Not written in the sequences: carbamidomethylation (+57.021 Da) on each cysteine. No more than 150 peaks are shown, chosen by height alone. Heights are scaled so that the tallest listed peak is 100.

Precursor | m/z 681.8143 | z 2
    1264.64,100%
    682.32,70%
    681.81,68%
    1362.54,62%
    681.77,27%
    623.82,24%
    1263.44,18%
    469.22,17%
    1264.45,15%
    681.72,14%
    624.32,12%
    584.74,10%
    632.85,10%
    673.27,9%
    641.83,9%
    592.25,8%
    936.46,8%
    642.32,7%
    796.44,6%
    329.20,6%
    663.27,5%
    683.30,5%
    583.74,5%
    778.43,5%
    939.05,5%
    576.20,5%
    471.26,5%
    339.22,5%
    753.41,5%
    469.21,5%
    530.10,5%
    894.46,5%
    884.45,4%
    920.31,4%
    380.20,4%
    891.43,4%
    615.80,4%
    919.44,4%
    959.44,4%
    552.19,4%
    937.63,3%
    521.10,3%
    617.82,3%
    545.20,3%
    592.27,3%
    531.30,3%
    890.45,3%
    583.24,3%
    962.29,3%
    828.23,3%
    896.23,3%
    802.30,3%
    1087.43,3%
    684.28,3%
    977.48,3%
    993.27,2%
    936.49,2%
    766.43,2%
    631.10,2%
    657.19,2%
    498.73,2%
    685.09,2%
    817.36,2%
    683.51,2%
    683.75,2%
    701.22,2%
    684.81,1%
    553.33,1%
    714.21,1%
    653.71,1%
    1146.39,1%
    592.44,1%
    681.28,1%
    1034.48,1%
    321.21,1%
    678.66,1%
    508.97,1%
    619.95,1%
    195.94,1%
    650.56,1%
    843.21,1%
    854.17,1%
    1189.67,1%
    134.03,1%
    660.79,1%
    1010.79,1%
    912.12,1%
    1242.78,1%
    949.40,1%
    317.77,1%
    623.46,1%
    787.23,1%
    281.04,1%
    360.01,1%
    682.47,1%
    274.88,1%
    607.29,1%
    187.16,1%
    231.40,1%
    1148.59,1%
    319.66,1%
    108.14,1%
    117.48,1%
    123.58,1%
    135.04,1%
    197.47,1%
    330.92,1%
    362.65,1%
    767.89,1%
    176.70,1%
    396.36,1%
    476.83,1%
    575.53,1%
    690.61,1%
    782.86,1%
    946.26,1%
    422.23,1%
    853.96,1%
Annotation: 592.27: y4, 471.26: b4, 642.32: b6, 884.45: b8, 681.81: precursor^2+, 682.32: precursor^2+ isotope
Likeliest peptide: LQTQNGELS[Phospho]HR - fairly confident, 90%
Formula: C52H88N19O22P | Backbone bonds with an ion: 4 of 10 | From protein: Myosin-13 (MYH13, Q9UKX3) | Organism: Homo sapiens | Precursor neutral mass: 1361.614 Da

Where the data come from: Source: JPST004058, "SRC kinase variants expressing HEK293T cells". The analysed material came from Homo sapiens. Sample details: strain: HEK293T; material: cell lysate; extract: TiO2 phosphopeptide enrichment. The peptides come from proteins digested with trypsin.